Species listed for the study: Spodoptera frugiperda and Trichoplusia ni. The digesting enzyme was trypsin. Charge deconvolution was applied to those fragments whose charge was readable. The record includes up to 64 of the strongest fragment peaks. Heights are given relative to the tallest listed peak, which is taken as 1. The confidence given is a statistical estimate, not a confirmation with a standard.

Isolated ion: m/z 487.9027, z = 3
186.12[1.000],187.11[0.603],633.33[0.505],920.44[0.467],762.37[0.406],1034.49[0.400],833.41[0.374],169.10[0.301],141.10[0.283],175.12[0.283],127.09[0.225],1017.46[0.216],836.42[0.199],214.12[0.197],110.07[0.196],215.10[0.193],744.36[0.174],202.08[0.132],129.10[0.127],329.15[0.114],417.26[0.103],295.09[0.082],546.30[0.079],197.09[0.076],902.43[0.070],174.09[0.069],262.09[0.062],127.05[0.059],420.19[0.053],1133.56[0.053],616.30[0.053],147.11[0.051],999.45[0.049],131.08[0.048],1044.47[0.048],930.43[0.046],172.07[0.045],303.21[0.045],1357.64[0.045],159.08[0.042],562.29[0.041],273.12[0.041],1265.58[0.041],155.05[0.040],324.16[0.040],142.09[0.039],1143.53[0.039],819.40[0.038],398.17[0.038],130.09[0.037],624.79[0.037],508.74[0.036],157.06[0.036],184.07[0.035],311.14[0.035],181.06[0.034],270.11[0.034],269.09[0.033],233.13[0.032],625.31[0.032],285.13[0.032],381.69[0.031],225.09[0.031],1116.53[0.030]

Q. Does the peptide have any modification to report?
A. No, there is none to report.

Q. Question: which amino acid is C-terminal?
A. Arginine (R)

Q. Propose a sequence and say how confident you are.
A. NVDVNSAESENKR
Est. probability: 0.99

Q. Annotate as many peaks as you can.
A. y1 = 175.12; y2 = 303.21; y3 = 417.26; y4 = 546.30; y5 = 633.33; y6 = 762.37; y6^2 = 381.69; y7 = 833.41; y8 = 920.44; y9 = 1034.49; y10 = 1133.56; y11^2 = 624.79; b2 = 214.12; b3 = 329.15; y5-17 = 616.30; y6-18 = 744.36; y8-18 = 902.43; y9-17 = 1017.46; y9-18^2 = 508.74; y10-17 = 1116.53; b2-17 = 197.09; b3-18 = 311.14; a2 = 186.12; internal SA-28 = 131.08; internal SA = 159.08; internal NS-28 = 174.09; internal NS-18 = 184.07; internal VD-28 = 187.11; internal NS = 202.08; internal VD = 215.10; internal NSA = 273.12

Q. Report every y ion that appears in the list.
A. y1, y2, y3, y4, y5, y6, y7, y8, y9, y10 and y11.